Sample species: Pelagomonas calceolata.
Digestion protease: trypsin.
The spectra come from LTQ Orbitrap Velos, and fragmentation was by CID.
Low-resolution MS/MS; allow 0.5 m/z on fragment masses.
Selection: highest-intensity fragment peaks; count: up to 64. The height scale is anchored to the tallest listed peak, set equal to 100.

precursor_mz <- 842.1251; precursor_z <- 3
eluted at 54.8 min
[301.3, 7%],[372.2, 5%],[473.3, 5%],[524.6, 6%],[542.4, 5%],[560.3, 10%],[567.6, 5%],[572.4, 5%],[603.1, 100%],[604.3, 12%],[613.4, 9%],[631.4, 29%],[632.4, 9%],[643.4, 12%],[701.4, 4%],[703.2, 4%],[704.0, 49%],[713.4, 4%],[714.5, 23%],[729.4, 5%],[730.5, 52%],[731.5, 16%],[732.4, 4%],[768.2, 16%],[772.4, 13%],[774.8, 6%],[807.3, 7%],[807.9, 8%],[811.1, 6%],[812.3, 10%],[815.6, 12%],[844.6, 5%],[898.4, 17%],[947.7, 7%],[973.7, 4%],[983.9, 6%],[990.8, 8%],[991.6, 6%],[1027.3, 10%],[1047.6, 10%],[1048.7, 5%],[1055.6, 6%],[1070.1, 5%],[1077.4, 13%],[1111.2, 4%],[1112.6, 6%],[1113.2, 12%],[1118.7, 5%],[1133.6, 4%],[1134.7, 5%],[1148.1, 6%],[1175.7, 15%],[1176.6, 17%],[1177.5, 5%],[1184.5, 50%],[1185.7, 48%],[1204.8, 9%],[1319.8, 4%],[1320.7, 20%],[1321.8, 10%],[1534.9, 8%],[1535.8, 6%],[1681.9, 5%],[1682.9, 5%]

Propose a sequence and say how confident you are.
[TMT6plex]-AATSAVIFGASDAC[Carbamidomethyl]AQK[TMT6plex]LER
Conf.: 0.99

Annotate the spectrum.
973.7 y6 | 1133.6 y7 | 567.6 y7^2 | 1204.8 y8 | 1319.8 y9 | 704.0 y10^2 | 1534.9 y12 | 768.2 y12^2 | 1681.9 y13 | 898.4 y14^2 | 947.7 y15^2 | 1077.4 y18^2 | 1112.6 y19^2 | 301.3 b1 | 372.2 b2 | 473.3 b3 | 560.3 b4 | 631.4 b5 | 730.5 b6 | 1047.6 b9 | 1118.7 b10 | 1320.7 b12 | 812.3 b15^2 | 1111.2 b18^2 | 1175.7 b19^2 | 542.4 b4-H2O | 613.4 b5-H2O | 815.6 a7 | 603.1 y8^2 or b11^2 | 632.4 b5 iso1 | 731.5 b6 iso1 | 1048.7 b9 iso1 | 1321.8 b12 iso1 | 1535.8 y12 iso1 | 1682.9 y13 iso1

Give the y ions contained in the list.
y6, y7, y8, y9, y10, y12, y13, y14, y15, y18 and y19.

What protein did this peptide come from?
Peroxisomal membrane protein MPV17 (PCAL00307_LOCUS9364, A0A7S3ZTZ1), residues 45 to 64.